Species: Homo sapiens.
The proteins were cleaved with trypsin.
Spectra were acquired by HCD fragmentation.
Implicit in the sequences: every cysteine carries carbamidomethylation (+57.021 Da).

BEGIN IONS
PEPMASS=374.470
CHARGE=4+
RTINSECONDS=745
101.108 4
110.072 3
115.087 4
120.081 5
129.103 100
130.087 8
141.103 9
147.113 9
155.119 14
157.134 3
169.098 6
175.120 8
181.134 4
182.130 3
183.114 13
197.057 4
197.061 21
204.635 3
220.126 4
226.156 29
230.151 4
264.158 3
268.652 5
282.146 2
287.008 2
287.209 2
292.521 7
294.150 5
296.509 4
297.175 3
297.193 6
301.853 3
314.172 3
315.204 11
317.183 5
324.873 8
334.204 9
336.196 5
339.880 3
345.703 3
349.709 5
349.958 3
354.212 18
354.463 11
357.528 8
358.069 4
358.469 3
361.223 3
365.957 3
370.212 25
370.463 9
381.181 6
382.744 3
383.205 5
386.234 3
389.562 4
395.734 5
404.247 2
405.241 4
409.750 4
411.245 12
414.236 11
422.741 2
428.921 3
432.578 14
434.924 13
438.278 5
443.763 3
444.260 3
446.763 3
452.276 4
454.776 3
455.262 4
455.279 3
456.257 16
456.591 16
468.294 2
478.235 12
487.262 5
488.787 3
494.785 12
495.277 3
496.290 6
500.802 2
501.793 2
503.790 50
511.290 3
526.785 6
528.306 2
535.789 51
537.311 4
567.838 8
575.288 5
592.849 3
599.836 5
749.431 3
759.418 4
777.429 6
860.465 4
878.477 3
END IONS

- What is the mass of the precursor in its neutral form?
  With 1.00728 as the proton mass, (m/z − 1.00728) × 4 = 1493.851 Da.

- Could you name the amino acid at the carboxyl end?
  K, that is, lysine.

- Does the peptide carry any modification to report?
  Yes, record oxidation on M12.

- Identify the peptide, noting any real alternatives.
  KAPKPERLPPSM(ox)K
Assignment confidence: 99%

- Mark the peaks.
  y1 +K at 147.11; y2 +M(ox) at 294.15; y3 +S at 381.18; y4 +P at 478.24; y5 +P at 575.29; y7^2 +RL at 422.74; y8^2 +E at 487.26; y9^2 +P at 535.79; y9^3 at 357.53; y10^2 +K at 599.84; y11^3 +P at 432.58; y12^3 +A at 456.26; b3 +KAP at 297.19; b7^2 at 404.25; b9^3 +LP at 339.88; y1-H2O at 129.10; y1-NH3 at 130.09; y2-CH4SO at 230.15; y3-CH4SO at 317.18; y4-CH4SO at 414.24; y5-CH4SO at 511.29; y8-CH4SO^2 at 455.26; y9-CH4SO^2 at 503.79; y9-H2O^2 at 526.79; y10-CH4SO^2 at 567.84; b2-H2O at 182.13; b2-NH3 at 183.11; b4-NH3^2 at 204.64; b7-NH3^2 at 395.73; b8-NH3^2 at 452.28; b9-NH3^2 at 500.80; b11-NH3^2 at 592.85; a1 at 101.11; p-CH4SO^4 at 358.47; p-NH3^4 at 370.21; internal-PPS at 282.15; internal-PER at 383.21; internal-PERL at 496.29; p-NH3^4 M+1 at 370.46; y12^3 M+1 at 456.59